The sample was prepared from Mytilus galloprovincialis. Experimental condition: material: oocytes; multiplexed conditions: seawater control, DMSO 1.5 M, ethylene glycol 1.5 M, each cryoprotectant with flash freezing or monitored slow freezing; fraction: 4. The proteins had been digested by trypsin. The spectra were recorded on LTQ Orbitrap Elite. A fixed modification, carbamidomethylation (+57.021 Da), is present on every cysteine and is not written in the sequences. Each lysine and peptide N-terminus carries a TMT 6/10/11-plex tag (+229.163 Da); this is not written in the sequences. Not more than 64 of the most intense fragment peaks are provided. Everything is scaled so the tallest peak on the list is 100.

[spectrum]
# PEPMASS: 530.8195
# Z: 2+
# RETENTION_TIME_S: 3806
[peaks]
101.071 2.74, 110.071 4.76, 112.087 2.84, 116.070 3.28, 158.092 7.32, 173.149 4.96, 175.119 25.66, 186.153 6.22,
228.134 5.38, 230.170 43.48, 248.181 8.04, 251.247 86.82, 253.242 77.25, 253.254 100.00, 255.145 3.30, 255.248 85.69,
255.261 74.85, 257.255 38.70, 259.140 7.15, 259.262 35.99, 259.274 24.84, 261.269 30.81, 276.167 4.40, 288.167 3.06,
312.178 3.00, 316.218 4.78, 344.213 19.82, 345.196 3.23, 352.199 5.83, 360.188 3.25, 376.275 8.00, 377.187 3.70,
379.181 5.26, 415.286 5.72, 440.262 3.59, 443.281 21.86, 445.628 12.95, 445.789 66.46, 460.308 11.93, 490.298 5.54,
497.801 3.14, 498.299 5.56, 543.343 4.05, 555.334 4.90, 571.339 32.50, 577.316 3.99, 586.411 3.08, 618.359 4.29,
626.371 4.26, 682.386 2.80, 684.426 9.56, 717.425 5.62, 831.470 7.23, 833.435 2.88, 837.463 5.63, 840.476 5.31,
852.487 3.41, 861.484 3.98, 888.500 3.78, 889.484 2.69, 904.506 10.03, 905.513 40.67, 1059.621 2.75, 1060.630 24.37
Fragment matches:
- y1, 175.119
- y2, 276.167
- y4, 490.298
- y5, 618.359
- y6, 717.425
- b1, 344.213
- b2, 443.281
- b3, 571.339
- b4, 684.426
- y1-NH3, 158.092
- y2-NH3, 259.140
- y3-NH3, 360.188
- a1, 316.218
- a2, 415.286
- a3, 543.343
- parent, 1060.630
- immonium Q, 101.071
- immonium R-NH3, 112.087
- intact tag, 230.170
Proposed sequence: NVQLTTR
Posterior probability: 99%
Modified residues: only the fixed ones | Precursor error: +0.5 ppm | Share of listed intensity explained: 22% | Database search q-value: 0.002 | Organism: Mytilus galloprovincialis | Order taken from the database: none